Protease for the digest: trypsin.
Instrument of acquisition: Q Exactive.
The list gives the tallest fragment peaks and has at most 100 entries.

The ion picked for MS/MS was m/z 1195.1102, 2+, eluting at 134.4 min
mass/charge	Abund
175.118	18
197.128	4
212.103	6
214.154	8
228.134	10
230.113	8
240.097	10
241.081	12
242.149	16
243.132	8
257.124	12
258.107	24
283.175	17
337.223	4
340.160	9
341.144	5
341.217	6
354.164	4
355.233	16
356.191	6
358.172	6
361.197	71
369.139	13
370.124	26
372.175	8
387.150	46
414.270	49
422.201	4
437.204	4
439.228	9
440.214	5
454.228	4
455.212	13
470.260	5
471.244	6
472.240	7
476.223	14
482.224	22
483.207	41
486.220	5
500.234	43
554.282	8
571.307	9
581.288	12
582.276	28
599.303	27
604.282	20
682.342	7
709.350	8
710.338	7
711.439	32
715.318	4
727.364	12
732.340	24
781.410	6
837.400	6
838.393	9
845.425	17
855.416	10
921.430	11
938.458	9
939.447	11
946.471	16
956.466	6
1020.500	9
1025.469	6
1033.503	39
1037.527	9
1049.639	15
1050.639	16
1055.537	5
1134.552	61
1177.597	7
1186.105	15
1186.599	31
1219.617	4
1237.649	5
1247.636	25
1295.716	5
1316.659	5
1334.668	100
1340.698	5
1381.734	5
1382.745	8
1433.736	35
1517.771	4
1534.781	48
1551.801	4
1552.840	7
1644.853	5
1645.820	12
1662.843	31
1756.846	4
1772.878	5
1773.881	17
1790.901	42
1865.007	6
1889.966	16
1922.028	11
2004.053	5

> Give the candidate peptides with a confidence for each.
QEELVQQTVSLTSTLQQDWR
Probability correct: 90%

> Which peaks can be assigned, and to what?
175.118 -> y1, 361.197 -> y2, 476.223 -> y3, 604.282 -> y4, 732.340 -> y5, 845.425 -> y6, 946.471 -> y7, 1033.503 -> y8, 1134.552 -> y9, 1247.636 -> y10, 1334.668 -> y11, 1433.736 -> y12, 1534.781 -> y13, 1662.843 -> y14, 1790.901 -> y15, 1889.966 -> y16, 258.107 -> b2, 387.150 -> b3, 500.234 -> b4, 599.303 -> b5, 727.364 -> b6, 855.416 -> b7, 956.466 -> b8, 1055.537 -> b9, 715.318 -> y5-NH3, 1316.659 -> y11-H2O, 1645.820 -> y14-NH3, 1772.878 -> y15-H2O, 1773.881 -> y15-NH3, 240.097 -> b2-H2O, 241.081 -> b2-NH3, 369.139 -> b3-H2O, 370.124 -> b3-NH3, 482.224 -> b4-H2O, 483.207 -> b4-NH3, 581.288 -> b5-H2O, 582.276 -> b5-NH3, 709.350 -> b6-H2O, 710.338 -> b6-NH3, 837.400 -> b7-H2O, 838.393 -> b7-NH3, 938.458 -> b8-H2O, 939.447 -> b8-NH3, 1037.527 -> b9-H2O, 1237.649 -> b11-H2O, 230.113 -> a2, 472.240 -> a4, 571.307 -> a5, 1186.105 -> p-H2O²⁺, 228.134 -> int(VQ), 243.132 -> int(EL), 257.124 -> int(QQ), 340.160 -> int(QQT-H2O), 341.217 -> int(LVQ), 354.164 -> int(EEL-H2O), 356.191 -> int(VQQ), 358.172 -> int(QQT), 372.175 -> int(EEL), 470.260 -> int(ELVQ), 471.244 -> int(EELV), 1186.599 -> p-H2O²⁺+i
Likely co-fragmented peptide: QILLGPNTGLSGGMPGALPSLPGKI, 2+, precursor 1194.67. Ions: 242.149 -> b2, 355.233 -> b3, 414.270 -> y4, 711.439 -> y7, 1049.639 -> y11